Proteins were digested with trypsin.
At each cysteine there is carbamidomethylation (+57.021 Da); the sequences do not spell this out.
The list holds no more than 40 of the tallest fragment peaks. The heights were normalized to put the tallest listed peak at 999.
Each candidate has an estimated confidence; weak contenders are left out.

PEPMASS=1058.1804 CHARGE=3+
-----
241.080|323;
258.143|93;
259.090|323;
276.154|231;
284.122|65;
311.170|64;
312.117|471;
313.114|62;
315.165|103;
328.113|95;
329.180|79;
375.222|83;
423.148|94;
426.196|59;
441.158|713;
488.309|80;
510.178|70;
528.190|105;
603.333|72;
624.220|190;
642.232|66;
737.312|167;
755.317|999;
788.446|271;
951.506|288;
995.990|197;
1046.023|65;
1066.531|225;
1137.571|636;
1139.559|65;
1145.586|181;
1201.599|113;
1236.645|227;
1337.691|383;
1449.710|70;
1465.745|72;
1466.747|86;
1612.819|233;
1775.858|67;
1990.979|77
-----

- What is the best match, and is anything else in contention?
  [Gln->pyro-Glu]-QAEESNLQSLVSQYFQTVADYGKDLVEK
Estimated confidence: high
Lower-ranked matches: none close

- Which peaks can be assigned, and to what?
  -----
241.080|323 EE-H2O internal;
258.143|93 y2-H2O;
259.090|323 EE internal;
276.154|231 y2;
284.122|65 a3;
311.170|64 LQS-H2O internal;
312.117|471 b3;
313.114|62 none;
315.165|103 SNL internal;
328.113|95 none;
329.180|79 LQS internal;
375.222|83 y3;
423.148|94 b4-H2O;
426.196|59 none;
441.158|713 b4;
488.309|80 y4;
510.178|70 b5-H2O;
528.190|105 b5;
603.333|72 y5;
624.220|190 b6-H2O;
642.232|66 b6;
737.312|167 b7-H2O;
755.317|999 b7;
788.446|271 y7;
951.506|288 y8;
995.990|197 y17^2+;
1046.023|65 none;
1066.531|225 y9;
1137.571|636 y10;
1139.559|65 none;
1145.586|181 y20^2+;
1201.599|113 none;
1236.645|227 y11;
1337.691|383 y12;
1449.710|70 none;
1465.745|72 y13;
1466.747|86 y13 isotope;
1612.819|233 y14;
1775.858|67 y15;
1990.979|77 y17
-----

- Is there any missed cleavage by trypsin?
  Yes; the enzyme missed 1, after K23.

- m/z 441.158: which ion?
  The ion b4 accounts for m/z 441.158: the first 4 residues (QAEE), charge 1+.

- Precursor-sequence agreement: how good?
  Taking 1058.1822 as the calculated m/z, the error equals -1.7 ppm.